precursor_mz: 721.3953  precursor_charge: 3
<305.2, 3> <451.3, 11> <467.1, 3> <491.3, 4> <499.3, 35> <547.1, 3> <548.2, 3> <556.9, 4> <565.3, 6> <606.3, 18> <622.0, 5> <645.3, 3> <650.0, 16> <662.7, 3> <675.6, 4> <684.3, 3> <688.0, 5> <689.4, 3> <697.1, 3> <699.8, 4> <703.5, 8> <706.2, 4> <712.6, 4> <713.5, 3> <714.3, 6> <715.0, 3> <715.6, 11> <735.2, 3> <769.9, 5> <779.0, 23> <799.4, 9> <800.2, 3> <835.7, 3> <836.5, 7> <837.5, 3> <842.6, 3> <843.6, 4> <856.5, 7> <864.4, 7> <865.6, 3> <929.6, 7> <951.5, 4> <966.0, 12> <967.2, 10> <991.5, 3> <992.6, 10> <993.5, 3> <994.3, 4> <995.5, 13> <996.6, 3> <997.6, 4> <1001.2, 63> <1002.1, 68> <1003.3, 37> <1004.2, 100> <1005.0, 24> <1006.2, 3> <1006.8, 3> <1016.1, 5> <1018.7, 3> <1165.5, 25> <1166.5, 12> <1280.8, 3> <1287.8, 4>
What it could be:
1. (+304.21)-WDEEWDK(+304.21)NK(+304.21) (secure, 99%)
Share of listed intensity explained: 31%; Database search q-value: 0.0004; Protein: Clathrin interactor 1 (CLINT1, Q14677); Residues: 184-192; Taxon: Homo sapiens; Order taken from the database: none
What each peak is: 451.3: y1, 491.3: b1, 499.3: y3^2, 556.9: y4^2, 565.3: y2, 606.3: b2, 650.0: y5^2, 714.3: y6^2, 715.6: parent-H2O^3, 779.0: y7^2, 799.4: b7^2, 836.5: y8^2, 856.5: b8^2, 864.4: b4, 865.6: b4 iso1, 997.6: y3, 1165.5: b6, 1166.5: b6 iso1, 1280.8: y5-H2O

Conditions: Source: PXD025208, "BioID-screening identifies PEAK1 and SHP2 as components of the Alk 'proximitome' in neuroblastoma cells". In terms of species, the sample is from Homo sapiens. Sample details: strain: neuroblastoma cell line expressing inducible ALK-BirA*; material: cells; extract: streptavidin pull-down of biotinylated proteins. Enzyme: trypsin. Acquisition details: instrument Orbitrap Fusion Lumos, fragmentation CID. Fragment tolerance: 0.5 m/z.